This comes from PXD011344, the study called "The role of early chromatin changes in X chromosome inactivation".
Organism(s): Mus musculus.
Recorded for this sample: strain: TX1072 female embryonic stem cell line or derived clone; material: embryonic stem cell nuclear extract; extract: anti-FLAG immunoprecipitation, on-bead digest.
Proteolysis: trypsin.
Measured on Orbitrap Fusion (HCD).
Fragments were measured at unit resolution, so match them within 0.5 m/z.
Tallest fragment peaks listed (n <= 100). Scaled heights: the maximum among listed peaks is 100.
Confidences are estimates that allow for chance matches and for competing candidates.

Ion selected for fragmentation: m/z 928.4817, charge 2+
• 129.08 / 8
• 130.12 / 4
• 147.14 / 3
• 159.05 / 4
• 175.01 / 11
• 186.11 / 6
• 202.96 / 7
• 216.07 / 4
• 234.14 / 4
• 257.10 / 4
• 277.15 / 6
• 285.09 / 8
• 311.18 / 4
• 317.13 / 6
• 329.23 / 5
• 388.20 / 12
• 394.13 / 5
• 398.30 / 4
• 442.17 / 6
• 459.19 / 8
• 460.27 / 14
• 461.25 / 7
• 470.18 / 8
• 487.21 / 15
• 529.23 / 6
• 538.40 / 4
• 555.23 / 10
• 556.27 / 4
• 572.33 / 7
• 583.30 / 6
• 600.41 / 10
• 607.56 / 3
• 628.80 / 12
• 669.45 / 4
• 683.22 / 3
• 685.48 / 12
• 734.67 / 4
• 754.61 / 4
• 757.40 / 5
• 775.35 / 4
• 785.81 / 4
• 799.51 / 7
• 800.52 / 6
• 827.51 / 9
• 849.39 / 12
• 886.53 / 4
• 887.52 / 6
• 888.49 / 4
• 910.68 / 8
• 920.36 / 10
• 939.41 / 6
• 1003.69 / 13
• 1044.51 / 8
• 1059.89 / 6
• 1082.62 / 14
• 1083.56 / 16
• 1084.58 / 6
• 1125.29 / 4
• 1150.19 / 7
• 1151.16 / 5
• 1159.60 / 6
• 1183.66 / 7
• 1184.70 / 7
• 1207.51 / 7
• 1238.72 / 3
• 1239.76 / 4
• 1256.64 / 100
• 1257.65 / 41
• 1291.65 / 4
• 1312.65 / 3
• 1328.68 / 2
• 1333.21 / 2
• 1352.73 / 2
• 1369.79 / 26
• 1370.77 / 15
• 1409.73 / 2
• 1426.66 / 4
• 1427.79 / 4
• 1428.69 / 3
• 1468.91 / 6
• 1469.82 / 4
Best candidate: AMGQVLPDEEQEKLLR [0.99]
Calculated mass: 1854.9509 Da
Mass error: -1.1 ppm
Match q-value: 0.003
Taxon: Mus musculus
Order not fixed by the main ion series: A1-M2, G3-Q4, E9-E12, K13-R16
Marked peaks:
mz,ion
529.23,y4
1044.51,y8
1159.60,y9
1256.64,y10
628.80,y10²⁺
1369.79,y11
685.48,y11²⁺
1468.91,y12
827.51,y14²⁺
202.96,b2
388.20,b4
487.21,b5
600.41,b6
1238.72,y10-H2O
1352.73,y11-NH3
470.18,b5-NH3
583.30,b6-NH3
459.19,a5
572.33,a6
669.45,a7
175.01,y1 or a2
920.36,p-NH3²⁺
1257.65,y10 13C
1370.77,y11 13C
1469.82,y12 13C